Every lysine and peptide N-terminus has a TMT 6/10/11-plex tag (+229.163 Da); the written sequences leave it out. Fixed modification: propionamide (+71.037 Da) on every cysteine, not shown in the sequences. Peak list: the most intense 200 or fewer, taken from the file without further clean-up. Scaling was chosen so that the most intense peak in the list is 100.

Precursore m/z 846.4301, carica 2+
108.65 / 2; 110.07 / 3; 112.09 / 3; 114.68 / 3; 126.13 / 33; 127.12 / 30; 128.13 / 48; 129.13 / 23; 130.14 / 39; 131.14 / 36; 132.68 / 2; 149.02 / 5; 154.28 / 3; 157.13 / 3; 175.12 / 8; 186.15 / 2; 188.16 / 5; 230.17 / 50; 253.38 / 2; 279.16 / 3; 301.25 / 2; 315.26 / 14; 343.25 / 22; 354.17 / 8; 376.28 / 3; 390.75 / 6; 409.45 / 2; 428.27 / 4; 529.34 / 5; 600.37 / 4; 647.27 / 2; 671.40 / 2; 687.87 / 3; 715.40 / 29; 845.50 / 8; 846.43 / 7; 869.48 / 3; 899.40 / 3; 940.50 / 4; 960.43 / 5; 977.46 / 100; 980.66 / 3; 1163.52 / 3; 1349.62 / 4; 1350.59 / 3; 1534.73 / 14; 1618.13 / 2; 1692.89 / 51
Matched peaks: 175.12 y1 +R, 977.46 y9, 1163.52 y11 +AD, 1349.62 y12 +W, 343.25 b1 +L, 529.34 b2 +W, 600.37 b3 +A, 715.40 b4 +D, 869.48 b6 +PG, 940.50 b7 +A, 960.43 y9-NH3, 315.26 a1, 846.43 p²⁺, 354.17 PGAQ internal, 230.17 cleaved tag, 126.13 reporter, 127.12 reporter, 128.13 reporter, 129.13 reporter, 130.14 reporter, 131.14 reporter
Top hit: LWADPGAQACFGR - almost certain, 99%
Mods: only the fixed ones
Chemical formula: C73[13C]4H115N20[15N]O20S
Precursor mass error: +0.2 ppm
Share of listed intensity explained: 76%
Cleavages seen: 7 of 12
Species: Mus musculus
Stretches of unproven order: P5-G6, Q8-G12

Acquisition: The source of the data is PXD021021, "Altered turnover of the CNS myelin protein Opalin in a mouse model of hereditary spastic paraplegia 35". The material is from Mus musculus. The sample: material: brain myelin; mixed conditions: wild type and FA2H knockout at 6, 13 and 17 months. The protein sample was treated with trypsin for digestion. Run on LTQ Orbitrap Velos. The software merged each recognised isotope cluster into one peak at charge 1.